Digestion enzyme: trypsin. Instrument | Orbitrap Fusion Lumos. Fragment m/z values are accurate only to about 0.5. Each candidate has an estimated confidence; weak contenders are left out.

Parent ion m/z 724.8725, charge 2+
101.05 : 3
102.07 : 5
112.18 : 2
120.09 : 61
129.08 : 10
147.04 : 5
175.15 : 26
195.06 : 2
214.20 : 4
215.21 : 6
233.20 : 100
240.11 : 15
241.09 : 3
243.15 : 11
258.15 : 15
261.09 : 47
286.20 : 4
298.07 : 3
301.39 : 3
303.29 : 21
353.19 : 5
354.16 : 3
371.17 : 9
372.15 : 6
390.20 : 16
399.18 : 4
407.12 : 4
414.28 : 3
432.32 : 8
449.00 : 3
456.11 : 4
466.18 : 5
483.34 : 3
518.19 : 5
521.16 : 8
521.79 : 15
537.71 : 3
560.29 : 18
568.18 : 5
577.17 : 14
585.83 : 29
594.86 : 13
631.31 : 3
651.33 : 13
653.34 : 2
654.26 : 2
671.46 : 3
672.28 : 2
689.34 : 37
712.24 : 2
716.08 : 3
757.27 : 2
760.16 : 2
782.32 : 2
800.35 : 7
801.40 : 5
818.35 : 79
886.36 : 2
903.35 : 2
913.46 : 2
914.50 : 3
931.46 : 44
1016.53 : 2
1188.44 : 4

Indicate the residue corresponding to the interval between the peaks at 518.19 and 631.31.
The gap equals 113.12 and corresponds to leucine or isoleucine (L/I), which has a residue mass of 113.08.

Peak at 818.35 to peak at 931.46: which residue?
Subtraction gives 113.11, which matches the residue mass of leucine or isoleucine (L/I) (113.08).

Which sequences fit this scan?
{"FLEQLEEQEKR": "99%"}

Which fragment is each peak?
175.15 (y1), 303.29 (y2), 432.32 (y3), 560.29 (y4), 689.34 (y5), 818.35 (y6), 931.46 (y7), 466.18 (y7(2+)), 1188.44 (y9), 594.86 (y9(2+)), 651.33 (y10(2+)), 261.09 (b2), 390.20 (b3), 518.19 (b4), 631.31 (b5), 286.20 (y2-17), 414.28 (y3-18), 671.46 (y5-18), 800.35 (y6-18), 913.46 (y7-18), 914.50 (y7-17), 521.16 (y8-18(2+)), 585.83 (y9-18(2+)), 243.15 (b2-18), 233.20 (a2), 716.08 (precursor-18(2+))